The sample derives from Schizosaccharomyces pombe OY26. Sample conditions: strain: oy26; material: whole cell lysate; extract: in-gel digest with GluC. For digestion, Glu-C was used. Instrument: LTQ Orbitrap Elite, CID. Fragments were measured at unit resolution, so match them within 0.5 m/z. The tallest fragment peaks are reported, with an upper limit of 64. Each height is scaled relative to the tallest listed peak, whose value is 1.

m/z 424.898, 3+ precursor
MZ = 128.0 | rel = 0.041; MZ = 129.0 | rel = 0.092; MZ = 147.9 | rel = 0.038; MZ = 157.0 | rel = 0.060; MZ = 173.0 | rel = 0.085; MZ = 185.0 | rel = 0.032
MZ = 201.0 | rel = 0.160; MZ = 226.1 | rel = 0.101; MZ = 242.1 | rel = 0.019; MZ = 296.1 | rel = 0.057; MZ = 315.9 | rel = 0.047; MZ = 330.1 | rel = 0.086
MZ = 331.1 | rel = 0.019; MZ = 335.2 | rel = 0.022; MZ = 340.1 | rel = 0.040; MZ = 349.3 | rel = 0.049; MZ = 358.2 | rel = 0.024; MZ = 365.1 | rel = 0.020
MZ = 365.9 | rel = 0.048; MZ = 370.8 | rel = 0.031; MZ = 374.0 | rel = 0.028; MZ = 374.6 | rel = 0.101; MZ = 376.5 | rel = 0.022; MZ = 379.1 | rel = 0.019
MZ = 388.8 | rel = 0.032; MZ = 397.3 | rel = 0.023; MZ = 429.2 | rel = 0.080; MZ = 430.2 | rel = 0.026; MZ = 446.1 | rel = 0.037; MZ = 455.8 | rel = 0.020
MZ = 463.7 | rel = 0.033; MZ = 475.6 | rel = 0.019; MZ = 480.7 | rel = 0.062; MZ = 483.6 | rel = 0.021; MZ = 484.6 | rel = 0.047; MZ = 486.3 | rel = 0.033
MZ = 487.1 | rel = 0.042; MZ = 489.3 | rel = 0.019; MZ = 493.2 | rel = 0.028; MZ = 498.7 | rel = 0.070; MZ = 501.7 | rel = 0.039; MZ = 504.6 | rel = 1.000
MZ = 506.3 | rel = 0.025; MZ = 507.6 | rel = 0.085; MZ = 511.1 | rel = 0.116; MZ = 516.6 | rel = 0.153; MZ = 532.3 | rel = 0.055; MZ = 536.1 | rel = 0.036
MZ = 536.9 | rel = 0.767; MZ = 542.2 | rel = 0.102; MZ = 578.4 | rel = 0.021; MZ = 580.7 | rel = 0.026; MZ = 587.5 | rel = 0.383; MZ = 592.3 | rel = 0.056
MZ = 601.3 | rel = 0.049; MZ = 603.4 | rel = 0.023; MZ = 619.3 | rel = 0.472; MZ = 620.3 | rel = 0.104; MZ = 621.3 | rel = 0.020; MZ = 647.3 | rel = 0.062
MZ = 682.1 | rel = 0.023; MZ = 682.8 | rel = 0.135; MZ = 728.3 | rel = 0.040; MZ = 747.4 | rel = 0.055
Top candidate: VTIDPKSDRLE, 99%
Molecular formula: C54H93N15O20; Theoretical neutral mass: 1271.6721 Da; Backbone bonds with an ion: 7 of 10; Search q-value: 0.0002; Species: Schizosaccharomyces pombe
Marked peaks:
147.9  y1
532.3  y4
619.3  y5
747.4  y6
374.6  y6^2+
536.9  y9^2+
587.5  y10^2+
201.0  b2
429.2  b4
296.1  b3-18
173.0  a2
430.2  b4 M+1
620.3  y5 M+1